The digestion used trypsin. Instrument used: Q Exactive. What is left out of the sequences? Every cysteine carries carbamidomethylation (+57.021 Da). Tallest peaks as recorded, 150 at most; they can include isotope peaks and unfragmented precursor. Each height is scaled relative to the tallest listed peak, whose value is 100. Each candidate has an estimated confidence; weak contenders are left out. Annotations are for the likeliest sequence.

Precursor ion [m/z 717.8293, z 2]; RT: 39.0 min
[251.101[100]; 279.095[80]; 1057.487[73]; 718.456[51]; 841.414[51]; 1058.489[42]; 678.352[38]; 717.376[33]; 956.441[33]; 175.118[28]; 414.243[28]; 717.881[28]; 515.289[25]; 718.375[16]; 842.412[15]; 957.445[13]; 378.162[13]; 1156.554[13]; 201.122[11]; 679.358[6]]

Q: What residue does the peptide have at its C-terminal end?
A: Arginine [R].

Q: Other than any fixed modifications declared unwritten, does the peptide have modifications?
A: Modifications to report: none.

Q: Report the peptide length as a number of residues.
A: 12 residues in total.

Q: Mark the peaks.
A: 175.12 is y1; 414.24 is y4; 515.29 is y5; 678.35 is y6; 841.41 is y7; 956.44 is y8; 1057.49 is y9; 1156.55 is y10; 279.10 is b2; 378.16 is b3; 251.10 is a2; 201.12 is int. VT; 679.36 is y6 isotope; 842.41 is y7 isotope; 957.45 is y8 isotope; 1058.49 is y9 isotope

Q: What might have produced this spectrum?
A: DYVTDYYTPAAR
P(correct): 0.99
Could also be: none

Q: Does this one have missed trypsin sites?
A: Zero.

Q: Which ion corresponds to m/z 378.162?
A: The annotation at m/z 378.162 is b3, which stands for the first 3 residues (DYV), charge 1+.

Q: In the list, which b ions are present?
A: b2 and b3.

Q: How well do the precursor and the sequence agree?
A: Error -1.6 ppm vs. calculated m/z 717.8304.